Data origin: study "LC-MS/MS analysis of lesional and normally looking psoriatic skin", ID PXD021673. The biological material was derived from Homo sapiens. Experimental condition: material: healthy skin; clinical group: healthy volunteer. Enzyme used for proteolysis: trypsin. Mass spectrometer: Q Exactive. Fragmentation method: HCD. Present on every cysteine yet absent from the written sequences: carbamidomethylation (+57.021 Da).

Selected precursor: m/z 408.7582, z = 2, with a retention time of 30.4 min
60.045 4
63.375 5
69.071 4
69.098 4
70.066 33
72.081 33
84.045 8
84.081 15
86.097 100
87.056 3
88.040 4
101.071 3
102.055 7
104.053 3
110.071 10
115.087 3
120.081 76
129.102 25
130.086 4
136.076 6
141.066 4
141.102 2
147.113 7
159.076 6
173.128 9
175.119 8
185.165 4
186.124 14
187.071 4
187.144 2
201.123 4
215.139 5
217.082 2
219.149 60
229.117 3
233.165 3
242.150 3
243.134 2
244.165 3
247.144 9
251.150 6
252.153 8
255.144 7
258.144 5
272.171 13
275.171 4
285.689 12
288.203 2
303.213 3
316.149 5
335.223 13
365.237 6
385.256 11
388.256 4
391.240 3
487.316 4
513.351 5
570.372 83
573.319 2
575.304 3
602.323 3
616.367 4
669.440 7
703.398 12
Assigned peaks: {"175.119": "y1+", "272.171": "y2+", "385.256": "y3+", "513.351": "y4+", "570.372": "y5+", "285.689": "y5++", "669.440": "y6+", "335.223": "y6++", "247.144": "b2+", "255.144": "y2-NH3+", "219.149": "a2+", "186.124": "GK internal", "70.066": "immonium P", "72.081": "immonium V", "84.081": "immonium K-NH3", "86.097": "immonium L/I", "120.081": "immonium F"}
Best match: FVGKIPR
Assignment confidence: 99%
Precursor error: +0.1 ppm; Cleavages seen: 6 of 6; Termini: one end was not made by the enzyme